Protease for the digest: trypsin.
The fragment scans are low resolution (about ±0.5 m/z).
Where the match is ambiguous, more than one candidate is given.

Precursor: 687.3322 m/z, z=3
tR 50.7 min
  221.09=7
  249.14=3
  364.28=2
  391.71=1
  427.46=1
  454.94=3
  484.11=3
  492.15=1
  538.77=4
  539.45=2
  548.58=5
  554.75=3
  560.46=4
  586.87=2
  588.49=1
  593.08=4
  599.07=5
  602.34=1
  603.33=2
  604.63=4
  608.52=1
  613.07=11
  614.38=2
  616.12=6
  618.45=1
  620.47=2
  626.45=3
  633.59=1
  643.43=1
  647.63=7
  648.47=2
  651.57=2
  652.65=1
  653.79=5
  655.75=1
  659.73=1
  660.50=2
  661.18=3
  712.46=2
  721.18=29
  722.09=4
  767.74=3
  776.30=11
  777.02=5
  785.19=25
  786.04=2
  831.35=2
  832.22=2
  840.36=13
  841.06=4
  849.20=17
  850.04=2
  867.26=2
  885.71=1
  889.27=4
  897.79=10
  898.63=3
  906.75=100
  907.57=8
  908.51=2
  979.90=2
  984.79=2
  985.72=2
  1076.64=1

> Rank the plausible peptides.
TFDQQTDEELARPPAWR - almost certain, 99%

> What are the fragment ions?
221.09: a_2 | 249.14: b_2 | 364.28: b_3 | 484.11: y_8++ | 538.77: b_9-H2O++ | 548.58: y_9++ | 613.07: y_10++ | 626.45: y_5 | 721.18: b_6 or y_12++ | 776.30: y_13-H2O++ or y_13-NH3++ | 785.19: y_13++ | 840.36: y_14-H2O++ or y_14-NH3++ | 849.20: y_14++ | 897.79: y_15-H2O++ or y_15-NH3++ | 906.75: y_15++